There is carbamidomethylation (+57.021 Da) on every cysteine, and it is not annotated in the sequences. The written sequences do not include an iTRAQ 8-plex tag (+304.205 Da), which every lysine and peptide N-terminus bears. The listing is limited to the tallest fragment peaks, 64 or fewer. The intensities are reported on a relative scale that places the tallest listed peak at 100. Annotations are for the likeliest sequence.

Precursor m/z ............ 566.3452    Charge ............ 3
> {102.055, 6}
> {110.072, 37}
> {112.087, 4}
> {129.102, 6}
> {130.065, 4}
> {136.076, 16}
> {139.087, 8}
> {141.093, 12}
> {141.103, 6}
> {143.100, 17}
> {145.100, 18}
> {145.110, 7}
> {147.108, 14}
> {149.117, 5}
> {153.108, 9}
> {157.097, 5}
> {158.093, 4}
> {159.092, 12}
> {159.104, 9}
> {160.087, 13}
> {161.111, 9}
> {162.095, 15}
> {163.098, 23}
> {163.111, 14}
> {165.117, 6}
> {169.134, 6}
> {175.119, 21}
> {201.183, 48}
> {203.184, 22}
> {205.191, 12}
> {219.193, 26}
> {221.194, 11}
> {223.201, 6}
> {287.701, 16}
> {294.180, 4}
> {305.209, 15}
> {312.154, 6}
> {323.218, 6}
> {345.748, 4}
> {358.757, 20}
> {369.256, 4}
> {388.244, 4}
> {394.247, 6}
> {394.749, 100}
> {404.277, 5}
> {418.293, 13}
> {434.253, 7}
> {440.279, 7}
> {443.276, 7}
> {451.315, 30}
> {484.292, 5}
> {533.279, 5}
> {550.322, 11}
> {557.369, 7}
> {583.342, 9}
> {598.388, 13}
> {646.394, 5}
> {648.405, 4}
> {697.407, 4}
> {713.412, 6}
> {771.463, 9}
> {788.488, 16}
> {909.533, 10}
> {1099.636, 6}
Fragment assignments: y1 +K at 451.315, y2 +F at 598.388, y3 +N(deam) at 713.412, y5 +PV at 909.533, b1 +L at 418.293, b2 2+ +R at 287.701, b4 +VD at 788.488, b4 2+ at 394.749, b5 2+ +P at 443.276, b7 +VN(deam) at 1099.636, b7 2+ at 550.322, b2-NH3 at 557.369, b4-NH3 at 771.463, b6-NH3 2+ at 484.292, int(VDP) at 312.154, imm. R-NH3 at 112.087, whole tag at 305.209
Potential peptides:
- LRVDPVN(deam)FK | confident, 99%
Calculated monoisotopic mass: 1696.0133 Da | Precursor mass error: +0.3 ppm | Intensity explained: 34% | Bonds covered: 7 of 8 | Stretches of unproven order: V3-D4

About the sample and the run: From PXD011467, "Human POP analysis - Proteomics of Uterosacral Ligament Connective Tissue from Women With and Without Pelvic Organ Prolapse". The sample originates from Homo sapiens. Sample details: material: uterosacral ligament connective tissue. Digestion: trypsin. Instrument for these spectra: Q Exactive.